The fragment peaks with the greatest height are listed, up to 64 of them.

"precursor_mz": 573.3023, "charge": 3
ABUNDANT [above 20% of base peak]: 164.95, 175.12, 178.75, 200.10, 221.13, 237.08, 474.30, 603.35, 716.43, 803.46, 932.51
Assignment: AQSVSEALESLESVLR
Probability: 0.90
Close rivals: none in contention
Modified residues: none
Molecular formula: C72H124N20O28
Calculated mass: 1716.8894 Da
Precursor mass error: -2.5 ppm
Stretches of unproven order: A1-Q2, S3-L8, S13-L15
Annotated peaks: y5 603.35; y4 474.30; y7 803.46; y1 175.12; y6 716.43; y8 932.51; b2 200.10

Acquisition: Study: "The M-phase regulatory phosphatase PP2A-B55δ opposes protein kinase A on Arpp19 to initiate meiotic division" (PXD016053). Species: Xenopus laevis. The study asks which phosphatase dephosphorylates Arpp19 at serine 109 to release Xenopus oocytes from prophase arrest in response to progesterone, and identifies PP2A-B55δ. Proteomic analysis by LC-MS/MS was used in support of this work. Protein cleavage by trypsin. Spectrometer: Q Exactive Plus.